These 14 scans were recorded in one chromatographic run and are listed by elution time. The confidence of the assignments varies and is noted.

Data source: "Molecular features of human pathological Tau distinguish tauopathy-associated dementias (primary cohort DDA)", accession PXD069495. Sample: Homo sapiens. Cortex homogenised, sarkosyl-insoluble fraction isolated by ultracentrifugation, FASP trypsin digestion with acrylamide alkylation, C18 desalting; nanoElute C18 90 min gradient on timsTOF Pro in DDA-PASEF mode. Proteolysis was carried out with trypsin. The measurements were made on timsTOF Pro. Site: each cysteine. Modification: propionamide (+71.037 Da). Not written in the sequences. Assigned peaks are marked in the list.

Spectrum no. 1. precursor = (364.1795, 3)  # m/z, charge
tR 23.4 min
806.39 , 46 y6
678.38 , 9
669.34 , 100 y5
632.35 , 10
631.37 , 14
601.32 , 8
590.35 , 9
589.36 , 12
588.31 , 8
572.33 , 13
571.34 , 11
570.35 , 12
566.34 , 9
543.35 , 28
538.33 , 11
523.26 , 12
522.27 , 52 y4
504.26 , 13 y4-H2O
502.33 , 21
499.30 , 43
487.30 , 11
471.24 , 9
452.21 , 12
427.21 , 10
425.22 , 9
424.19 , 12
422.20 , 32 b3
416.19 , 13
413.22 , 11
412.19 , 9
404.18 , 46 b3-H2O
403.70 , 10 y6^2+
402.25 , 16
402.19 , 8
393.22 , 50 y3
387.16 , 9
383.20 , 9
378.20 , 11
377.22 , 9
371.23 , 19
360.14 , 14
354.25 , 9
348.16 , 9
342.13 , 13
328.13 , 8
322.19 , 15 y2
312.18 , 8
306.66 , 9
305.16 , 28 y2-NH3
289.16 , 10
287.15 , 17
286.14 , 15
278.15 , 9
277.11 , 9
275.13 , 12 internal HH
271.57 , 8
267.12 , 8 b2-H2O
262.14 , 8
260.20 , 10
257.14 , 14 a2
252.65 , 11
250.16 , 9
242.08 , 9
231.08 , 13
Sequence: FHHFEAFR
Confidence: very strong, 99%
Molecular formula: C53H67N15O11 | Bonds covered: 5 of 7 | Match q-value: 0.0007

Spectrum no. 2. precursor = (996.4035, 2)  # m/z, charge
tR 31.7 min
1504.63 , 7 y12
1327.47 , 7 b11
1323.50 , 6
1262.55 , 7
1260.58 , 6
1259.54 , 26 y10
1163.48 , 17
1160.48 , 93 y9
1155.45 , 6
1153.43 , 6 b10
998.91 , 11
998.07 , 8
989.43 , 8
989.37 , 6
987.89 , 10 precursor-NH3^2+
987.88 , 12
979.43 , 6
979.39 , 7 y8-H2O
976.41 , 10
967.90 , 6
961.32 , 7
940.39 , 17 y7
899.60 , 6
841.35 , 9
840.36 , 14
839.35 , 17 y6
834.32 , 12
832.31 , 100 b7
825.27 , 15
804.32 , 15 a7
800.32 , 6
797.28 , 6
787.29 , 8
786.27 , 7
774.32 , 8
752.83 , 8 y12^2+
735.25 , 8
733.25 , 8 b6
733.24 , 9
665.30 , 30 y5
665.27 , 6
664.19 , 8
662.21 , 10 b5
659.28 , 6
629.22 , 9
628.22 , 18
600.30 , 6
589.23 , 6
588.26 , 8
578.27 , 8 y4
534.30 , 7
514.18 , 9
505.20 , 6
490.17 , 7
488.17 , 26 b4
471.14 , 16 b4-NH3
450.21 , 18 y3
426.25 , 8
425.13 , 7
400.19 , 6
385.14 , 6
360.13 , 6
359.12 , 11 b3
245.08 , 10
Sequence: DQDECAVYGTCSQTCR
Confidence: very strong, 99%
Molecular formula: C77H122N24O32S3 | Bonds covered: 10 of 15 | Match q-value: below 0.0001

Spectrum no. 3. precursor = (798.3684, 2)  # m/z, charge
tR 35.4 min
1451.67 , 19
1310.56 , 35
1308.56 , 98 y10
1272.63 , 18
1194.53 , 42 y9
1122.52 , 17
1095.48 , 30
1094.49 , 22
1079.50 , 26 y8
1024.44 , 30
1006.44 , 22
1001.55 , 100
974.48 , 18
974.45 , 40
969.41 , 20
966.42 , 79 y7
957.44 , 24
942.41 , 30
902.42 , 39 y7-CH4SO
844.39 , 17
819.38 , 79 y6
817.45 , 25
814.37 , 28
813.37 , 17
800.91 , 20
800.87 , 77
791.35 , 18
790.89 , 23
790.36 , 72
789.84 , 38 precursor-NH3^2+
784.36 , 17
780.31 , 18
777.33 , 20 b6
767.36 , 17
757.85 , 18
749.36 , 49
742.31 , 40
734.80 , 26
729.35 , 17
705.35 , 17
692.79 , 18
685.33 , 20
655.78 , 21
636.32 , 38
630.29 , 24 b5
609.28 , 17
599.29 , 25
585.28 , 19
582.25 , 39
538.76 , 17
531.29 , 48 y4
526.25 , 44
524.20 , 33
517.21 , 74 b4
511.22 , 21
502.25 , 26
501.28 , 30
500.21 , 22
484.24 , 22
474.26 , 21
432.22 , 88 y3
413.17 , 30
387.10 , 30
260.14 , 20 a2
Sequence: LCNDLM(+15.99)NCVQER
Confidence: strong, 90%
Molecular formula: C62H106N20O23S3 | Bonds covered: 7 of 11 | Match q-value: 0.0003

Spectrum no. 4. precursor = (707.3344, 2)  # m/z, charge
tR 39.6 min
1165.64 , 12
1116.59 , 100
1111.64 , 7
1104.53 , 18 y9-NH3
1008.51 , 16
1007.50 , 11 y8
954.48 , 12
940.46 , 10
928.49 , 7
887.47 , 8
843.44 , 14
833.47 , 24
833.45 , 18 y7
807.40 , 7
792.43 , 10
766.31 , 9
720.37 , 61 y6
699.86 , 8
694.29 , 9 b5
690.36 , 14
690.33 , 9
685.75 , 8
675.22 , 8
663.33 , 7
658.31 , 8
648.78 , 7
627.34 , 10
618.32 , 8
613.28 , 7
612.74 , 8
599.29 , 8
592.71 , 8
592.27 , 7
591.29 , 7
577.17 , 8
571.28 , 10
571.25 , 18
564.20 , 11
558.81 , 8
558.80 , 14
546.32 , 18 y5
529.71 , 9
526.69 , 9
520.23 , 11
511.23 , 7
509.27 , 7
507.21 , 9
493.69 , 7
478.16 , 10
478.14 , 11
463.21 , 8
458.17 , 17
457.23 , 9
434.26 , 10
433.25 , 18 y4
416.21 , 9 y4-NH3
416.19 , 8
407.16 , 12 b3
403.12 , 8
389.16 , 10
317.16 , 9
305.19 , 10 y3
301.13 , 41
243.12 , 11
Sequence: EYNCLCLQASK
Confidence: very strong, 99%
Molecular formula: C59H96N16O20S2 | Bonds covered: 6 of 10 | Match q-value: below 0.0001

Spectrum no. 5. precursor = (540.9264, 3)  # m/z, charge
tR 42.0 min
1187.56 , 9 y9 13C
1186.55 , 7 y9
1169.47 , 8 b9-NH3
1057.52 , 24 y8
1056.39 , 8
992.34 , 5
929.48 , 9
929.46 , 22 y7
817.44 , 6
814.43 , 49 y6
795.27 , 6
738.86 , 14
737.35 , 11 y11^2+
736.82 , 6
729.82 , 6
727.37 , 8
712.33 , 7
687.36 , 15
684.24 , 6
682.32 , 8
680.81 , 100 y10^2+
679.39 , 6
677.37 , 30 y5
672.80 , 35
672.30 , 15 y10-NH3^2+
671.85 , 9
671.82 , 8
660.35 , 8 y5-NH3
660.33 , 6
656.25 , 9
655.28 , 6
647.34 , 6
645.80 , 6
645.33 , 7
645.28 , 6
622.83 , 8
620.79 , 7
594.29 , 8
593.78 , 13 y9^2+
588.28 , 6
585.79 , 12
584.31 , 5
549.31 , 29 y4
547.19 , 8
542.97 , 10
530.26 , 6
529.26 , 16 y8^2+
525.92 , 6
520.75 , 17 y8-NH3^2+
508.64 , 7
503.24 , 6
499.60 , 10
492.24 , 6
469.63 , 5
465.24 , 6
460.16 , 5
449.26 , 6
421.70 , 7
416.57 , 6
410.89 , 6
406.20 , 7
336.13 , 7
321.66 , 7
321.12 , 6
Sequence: FICEQDHQNFLR
Confidence: very strong, 99%
Molecular formula: C71H105N21O21S | Bonds covered: 8 of 11 | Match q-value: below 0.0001

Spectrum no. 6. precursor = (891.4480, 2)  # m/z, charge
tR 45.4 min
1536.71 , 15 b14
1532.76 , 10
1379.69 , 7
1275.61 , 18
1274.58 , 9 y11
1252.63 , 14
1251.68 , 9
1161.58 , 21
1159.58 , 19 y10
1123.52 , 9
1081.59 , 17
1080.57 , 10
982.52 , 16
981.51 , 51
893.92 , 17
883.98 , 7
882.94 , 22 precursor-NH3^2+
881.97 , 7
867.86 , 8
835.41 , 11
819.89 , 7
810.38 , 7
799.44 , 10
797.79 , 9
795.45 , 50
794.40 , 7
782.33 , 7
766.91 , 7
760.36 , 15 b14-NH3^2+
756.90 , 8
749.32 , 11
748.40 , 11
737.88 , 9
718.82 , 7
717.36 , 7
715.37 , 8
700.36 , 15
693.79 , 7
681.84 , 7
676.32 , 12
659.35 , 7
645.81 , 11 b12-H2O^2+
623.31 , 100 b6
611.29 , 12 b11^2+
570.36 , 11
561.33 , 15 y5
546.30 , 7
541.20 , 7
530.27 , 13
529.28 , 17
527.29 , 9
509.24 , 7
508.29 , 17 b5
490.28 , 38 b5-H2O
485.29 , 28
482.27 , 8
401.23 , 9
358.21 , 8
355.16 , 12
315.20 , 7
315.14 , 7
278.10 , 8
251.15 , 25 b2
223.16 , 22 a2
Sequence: HIGSIDPNCNVSEVVK
Confidence: strong, 90%
Molecular formula: C75H124N22O26S | Bonds covered: 5 of 15 | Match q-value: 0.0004
Likely also present: CIIQM(+15.99)SGSTTTIVNPK, charge 2, m/z 890.45; its peaks: y3 (358.21), b4 (529.28), y5 (570.36), b5 (676.32), y13 (1379.69)

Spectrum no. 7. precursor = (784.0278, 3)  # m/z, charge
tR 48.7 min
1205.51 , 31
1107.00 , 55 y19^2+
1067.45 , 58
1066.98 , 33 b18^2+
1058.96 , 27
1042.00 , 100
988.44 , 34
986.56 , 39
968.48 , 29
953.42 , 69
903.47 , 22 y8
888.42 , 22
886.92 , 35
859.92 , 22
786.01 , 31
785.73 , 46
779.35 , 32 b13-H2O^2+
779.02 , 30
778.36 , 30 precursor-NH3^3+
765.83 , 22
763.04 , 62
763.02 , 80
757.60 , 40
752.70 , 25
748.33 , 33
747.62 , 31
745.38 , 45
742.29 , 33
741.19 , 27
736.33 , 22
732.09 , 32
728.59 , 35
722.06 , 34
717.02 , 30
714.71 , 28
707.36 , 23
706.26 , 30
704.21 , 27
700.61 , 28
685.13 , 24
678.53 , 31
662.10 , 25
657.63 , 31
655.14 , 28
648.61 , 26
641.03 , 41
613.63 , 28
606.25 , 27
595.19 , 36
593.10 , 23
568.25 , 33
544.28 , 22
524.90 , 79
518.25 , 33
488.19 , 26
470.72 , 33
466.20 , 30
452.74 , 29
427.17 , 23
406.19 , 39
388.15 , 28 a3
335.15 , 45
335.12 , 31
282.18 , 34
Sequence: HMM(+15.99)AFIEQEANEKAEEIDAK
Confidence: weak, 40%
Other possibilities: HM(+15.99)MAFIEQEANEKAEEIDAK, very weak, 20%
The site of the modification is ambiguous.

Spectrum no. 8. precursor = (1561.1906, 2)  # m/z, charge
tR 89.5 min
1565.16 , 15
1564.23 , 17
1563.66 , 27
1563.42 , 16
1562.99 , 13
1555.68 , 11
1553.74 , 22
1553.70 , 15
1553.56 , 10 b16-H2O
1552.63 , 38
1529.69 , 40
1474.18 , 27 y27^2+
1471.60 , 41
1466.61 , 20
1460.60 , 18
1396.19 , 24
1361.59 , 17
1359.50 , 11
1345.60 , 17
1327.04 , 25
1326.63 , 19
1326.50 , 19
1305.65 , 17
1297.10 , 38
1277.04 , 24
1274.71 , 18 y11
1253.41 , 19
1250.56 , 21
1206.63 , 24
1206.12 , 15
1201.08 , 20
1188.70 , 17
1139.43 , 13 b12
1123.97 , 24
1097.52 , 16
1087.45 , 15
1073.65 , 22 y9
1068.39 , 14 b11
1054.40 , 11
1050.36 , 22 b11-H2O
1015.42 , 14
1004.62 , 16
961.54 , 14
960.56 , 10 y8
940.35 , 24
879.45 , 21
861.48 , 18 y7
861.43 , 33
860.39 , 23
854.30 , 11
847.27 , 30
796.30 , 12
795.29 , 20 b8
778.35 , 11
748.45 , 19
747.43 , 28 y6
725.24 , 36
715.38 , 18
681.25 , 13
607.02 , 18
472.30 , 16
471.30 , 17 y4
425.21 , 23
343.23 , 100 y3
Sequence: SSM(+15.99)DEGTAGSEAMATEEM(+15.99)SNLVNYIQPVK
Confidence: moderate, 70%
Other possibilities: SSM(+15.99)DEGTAGSEAM(+15.99)ATEEMSNLVNYIQPVK, very weak, 15%
The site of the modification is ambiguous.

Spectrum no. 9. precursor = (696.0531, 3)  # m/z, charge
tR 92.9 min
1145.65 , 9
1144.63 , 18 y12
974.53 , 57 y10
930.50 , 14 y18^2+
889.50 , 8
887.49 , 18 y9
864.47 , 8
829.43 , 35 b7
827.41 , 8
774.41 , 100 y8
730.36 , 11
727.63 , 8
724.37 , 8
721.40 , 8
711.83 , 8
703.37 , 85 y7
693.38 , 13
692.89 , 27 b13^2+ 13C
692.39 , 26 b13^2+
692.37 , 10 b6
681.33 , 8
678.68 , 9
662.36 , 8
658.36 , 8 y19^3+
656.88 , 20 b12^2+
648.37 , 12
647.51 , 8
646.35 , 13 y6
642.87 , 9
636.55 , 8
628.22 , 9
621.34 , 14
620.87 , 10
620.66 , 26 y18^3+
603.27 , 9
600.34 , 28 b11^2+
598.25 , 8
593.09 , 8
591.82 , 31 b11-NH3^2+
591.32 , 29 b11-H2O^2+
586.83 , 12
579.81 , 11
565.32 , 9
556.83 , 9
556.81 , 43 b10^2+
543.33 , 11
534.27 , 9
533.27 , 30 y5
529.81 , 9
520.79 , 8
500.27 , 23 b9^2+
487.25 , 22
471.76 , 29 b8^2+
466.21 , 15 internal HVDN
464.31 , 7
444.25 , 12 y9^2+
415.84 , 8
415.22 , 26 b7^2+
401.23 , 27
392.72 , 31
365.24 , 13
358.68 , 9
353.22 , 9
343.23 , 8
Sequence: ILHVDNHIGISIAGLTADAR
Confidence: very strong, 99%
Molecular formula: C91H152N28O28 | Bonds covered: 12 of 19 | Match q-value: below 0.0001

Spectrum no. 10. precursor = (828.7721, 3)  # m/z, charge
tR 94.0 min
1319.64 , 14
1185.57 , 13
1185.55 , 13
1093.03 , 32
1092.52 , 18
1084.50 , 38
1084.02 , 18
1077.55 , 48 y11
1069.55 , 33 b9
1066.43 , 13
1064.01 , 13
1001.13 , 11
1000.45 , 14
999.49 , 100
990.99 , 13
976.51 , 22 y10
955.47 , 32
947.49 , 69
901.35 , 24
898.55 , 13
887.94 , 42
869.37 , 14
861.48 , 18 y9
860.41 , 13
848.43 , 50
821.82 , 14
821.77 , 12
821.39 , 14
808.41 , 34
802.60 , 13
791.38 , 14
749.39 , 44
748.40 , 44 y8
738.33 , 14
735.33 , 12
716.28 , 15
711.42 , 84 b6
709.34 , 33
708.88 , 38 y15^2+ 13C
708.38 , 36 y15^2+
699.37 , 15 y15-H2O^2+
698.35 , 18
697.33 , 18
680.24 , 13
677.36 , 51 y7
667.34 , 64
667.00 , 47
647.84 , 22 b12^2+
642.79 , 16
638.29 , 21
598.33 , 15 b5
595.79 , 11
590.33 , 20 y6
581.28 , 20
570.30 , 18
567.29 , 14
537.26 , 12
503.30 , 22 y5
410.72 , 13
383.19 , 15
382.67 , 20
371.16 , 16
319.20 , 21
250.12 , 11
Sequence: YHALLIPSCPGALTDLASSGSLAR
Confidence: strong, 90%
Molecular formula: C109H178N30O34S | Bonds covered: 11 of 23 | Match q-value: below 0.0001

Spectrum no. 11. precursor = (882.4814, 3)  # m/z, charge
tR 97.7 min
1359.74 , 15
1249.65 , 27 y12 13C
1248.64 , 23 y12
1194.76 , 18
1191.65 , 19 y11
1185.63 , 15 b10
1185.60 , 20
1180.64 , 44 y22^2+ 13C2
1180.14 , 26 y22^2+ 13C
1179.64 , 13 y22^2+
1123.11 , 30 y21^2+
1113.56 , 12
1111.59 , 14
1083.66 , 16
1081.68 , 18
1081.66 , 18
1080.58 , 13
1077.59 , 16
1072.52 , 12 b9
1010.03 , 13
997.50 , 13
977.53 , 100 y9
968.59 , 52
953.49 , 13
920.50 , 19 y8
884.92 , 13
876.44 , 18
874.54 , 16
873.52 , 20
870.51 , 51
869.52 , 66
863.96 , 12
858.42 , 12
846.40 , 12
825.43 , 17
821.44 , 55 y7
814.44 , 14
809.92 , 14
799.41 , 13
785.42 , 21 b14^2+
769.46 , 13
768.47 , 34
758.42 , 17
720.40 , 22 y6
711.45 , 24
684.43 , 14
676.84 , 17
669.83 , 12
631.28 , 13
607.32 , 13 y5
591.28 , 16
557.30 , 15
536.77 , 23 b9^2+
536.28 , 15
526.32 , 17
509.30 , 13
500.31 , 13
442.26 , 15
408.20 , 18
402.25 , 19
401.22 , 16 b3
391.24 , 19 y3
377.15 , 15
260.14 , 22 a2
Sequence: CIIVEEGKEILVGDVGVTITDPFK
Confidence: very strong, 99%
Molecular formula: C119H197N27O38S | Bonds covered: 13 of 23 | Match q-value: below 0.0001

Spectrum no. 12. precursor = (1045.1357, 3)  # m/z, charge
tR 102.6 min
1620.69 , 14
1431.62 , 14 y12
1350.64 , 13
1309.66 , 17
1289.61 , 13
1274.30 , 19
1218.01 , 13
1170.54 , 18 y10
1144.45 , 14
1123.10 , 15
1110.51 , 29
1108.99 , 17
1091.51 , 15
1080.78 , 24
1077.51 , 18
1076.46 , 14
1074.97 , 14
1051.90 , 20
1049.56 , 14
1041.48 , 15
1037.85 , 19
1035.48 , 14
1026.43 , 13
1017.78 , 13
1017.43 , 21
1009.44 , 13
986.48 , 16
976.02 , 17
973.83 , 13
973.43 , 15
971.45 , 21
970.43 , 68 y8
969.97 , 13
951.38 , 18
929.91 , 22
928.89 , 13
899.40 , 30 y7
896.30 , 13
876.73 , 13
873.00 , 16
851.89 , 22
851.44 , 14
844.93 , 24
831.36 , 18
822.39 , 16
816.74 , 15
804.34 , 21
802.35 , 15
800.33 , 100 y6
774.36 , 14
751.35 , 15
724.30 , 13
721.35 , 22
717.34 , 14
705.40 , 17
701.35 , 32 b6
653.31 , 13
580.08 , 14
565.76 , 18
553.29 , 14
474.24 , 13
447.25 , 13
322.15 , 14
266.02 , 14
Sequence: MDLIDLEDETIDAEVM(+15.99)NSLAVTM(+15.99)DDFR
Confidence: weak, 60%

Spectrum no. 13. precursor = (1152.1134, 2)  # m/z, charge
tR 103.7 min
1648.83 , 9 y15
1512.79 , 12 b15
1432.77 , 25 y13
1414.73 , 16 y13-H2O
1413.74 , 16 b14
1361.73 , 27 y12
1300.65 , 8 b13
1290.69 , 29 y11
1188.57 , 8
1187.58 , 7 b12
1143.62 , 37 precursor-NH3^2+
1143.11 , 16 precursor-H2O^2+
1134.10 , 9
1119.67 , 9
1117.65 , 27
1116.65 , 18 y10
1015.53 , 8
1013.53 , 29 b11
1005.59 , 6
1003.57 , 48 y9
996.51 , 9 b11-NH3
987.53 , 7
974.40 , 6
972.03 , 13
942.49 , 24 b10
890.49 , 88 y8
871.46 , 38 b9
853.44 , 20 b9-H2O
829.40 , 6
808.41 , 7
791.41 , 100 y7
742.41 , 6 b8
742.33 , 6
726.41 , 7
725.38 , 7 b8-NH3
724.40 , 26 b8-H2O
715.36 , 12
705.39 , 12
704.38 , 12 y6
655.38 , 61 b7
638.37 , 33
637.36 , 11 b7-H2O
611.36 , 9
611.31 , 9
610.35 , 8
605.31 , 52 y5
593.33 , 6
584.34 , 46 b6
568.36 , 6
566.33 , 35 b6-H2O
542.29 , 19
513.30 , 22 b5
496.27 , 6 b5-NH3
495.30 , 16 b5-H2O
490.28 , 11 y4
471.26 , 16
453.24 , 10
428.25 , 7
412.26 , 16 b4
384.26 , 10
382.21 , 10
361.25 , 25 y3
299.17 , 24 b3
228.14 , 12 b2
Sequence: INALTAASEAACLIVSVDETIK
Confidence: very strong, 99%
Molecular formula: C99H171N25O35S | Bonds covered: 18 of 21 | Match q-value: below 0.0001

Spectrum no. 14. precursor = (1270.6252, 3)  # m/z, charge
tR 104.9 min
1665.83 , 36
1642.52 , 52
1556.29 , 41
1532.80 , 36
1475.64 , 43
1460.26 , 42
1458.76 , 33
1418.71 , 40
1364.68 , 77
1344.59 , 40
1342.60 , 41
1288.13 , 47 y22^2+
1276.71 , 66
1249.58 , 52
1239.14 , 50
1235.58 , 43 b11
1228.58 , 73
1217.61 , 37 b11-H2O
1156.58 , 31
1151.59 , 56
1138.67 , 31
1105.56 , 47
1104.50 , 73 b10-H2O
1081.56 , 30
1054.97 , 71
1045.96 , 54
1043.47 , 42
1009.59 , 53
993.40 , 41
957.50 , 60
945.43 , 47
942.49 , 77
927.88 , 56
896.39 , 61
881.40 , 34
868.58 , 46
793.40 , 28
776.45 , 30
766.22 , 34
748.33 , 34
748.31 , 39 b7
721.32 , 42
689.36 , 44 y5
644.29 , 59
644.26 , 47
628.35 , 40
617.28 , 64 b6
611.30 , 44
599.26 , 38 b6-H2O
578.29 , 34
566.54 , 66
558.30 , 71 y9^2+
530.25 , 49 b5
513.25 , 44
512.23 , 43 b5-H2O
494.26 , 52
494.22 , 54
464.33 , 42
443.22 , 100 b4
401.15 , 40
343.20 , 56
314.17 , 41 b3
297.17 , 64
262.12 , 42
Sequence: EIAESSMFNLLEM(+15.99)DIEQVSQLSALVQAQLEYHK
Confidence: strong, 90%
Molecular formula: C166H265N41O57S2 | Bonds covered: 8 of 32 | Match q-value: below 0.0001